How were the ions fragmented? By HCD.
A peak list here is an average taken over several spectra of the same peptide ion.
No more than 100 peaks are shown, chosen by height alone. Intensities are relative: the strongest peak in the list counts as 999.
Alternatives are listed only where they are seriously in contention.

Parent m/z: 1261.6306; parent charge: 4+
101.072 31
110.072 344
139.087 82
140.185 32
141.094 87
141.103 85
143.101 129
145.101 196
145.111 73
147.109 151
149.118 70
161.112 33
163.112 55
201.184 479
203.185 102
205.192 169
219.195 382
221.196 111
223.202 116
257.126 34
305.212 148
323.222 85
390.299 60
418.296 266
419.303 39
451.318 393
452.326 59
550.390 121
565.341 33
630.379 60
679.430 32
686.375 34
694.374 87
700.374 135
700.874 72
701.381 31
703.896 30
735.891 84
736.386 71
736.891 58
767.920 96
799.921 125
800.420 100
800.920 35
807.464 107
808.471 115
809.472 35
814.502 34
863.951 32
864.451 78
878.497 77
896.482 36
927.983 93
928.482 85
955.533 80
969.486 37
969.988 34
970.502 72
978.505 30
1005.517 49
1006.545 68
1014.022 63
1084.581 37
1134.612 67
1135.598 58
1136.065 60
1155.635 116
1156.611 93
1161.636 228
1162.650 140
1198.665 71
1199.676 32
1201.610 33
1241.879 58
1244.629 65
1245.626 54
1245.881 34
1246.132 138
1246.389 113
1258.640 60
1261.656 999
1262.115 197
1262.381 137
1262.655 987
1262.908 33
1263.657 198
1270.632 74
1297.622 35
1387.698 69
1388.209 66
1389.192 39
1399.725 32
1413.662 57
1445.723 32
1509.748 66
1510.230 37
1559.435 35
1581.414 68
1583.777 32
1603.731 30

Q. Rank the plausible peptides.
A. {"(+304.21)-LM(+15.99)EIAQQQHAQQQTAGADASANNAK(+304.21)DDDVVDAEFEEVK(+304.21)": "confident, 99%"}

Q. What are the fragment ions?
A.
451.32  y1
110.07  imm. H
418.30  b1
305.21  cleaved tag
1246.13  precursor-CH4SO++++ 2nd isotope
700.37  b9++
799.92  b11++
550.39  y2
1155.64  y7
808.47  y4
1246.39  precursor-CH4SO++++ 3rd isotope
807.46  b4
800.42  b11++ isotope
927.98  b13++
694.37  b3
928.48  b13++ isotope
735.89  b10++
955.53  y5
878.50  b5
1270.63  y8
970.50  b14-H2O++ 2nd isotope
700.87  b9++ isotope
1198.67  b8-CH4SO
736.39  b10++ isotope
1387.70  y20++
1006.55  b6
1134.61  b7
1388.21  y20++ isotope
1014.02  b15++
630.38  b3-CH4SO
1258.64  b30+++
390.30  a1
452.33  y1 isotope
736.89  b10++ 2nd isotope
1135.60  b7 isotope
1245.63  precursor-CH4SO++++
1005.52  b15-NH3++
419.30  b1 isotope
1084.58  y6
969.49  b14-H2O++
800.92  b11++ 2nd isotope
809.47  y4 isotope
1245.88  precursor-CH4SO++++ isotope
814.50  b5-CH4SO
969.99  b14-H2O++ isotope
565.34  b2
1399.73  b9
863.95  b12++
679.43  y3
1583.78  y11
1199.68  b8-CH4SO isotope
701.38  b9++ 2nd isotope
101.07  imm. Q
978.51  b14++

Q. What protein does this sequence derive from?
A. Chaperone protein DnaK (dnaK, P0A6Y8), residues 598 to 635.

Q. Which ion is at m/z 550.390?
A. What appears at m/z 550.390 is y2, namely the last 2 residues (VK), charge 1+.

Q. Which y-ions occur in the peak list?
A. y1, y2, y3, y4, y5, y6, y7, y8, y11 and y20.